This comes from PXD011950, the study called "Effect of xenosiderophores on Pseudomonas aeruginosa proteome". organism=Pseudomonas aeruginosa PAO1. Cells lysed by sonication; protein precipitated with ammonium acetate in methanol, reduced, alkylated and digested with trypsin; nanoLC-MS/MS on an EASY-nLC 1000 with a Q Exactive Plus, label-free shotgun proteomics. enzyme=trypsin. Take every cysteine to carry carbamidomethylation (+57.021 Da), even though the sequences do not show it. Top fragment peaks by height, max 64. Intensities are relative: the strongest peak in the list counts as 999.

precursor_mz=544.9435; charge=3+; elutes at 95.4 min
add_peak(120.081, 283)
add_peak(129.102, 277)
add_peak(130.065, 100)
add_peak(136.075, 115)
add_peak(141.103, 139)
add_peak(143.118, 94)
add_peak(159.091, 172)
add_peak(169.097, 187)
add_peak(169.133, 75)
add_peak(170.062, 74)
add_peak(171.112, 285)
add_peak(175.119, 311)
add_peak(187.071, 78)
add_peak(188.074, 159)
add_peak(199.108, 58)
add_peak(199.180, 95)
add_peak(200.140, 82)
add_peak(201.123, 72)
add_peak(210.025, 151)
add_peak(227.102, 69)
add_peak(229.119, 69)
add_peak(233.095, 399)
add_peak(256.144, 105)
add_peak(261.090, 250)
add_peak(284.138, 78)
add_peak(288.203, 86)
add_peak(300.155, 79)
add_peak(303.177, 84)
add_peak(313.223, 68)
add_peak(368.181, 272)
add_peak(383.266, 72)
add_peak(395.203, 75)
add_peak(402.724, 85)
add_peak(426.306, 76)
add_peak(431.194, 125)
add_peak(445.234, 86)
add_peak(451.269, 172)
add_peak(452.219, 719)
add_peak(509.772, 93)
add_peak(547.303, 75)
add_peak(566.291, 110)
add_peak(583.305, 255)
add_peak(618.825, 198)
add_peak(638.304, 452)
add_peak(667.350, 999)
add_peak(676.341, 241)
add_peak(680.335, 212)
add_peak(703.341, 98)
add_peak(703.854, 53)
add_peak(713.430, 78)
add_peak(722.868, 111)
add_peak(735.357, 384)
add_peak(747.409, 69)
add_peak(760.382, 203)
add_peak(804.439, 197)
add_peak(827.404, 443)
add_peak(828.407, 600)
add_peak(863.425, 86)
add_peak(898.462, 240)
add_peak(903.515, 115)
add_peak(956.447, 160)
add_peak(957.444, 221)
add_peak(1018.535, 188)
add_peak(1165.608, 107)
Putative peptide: AKLIGQGDDPWGGYR
Est. probability: 0.99
Runners-up: nothing close
Modified residues: none | Calculated mass: 1631.8056 Da | Share of listed intensity explained: 19% | Source protein: UPF0312 protein PA0423 (PA0423, Q9I690) | Taxon: Pseudomonas aeruginosa | Measured neutral mass: 1631.809 Da | Order not fixed by the main ion series: A1-K2, G5-D9, W11-G12, G13-Y14
Assigned peaks: immonium Y at 136.075 | immonium W at 159.091 | y1 at 175.119 | b2 at 200.140 | b3 at 313.223 | y6++ at 368.181 | y3 at 395.203 | b4 at 426.306 | y5 at 638.304 | y6 at 735.357 | b9 at 898.462
Apparently also in the isolation window: LGEPAFDVKECVLR/3 at m/z 544.95, with b2 at 171.112 | y2 at 288.203 | b3 at 300.155 | y4 at 547.303 | y5 at 676.341 | y6 at 804.439 | y8 at 1018.535 | y9 at 1165.608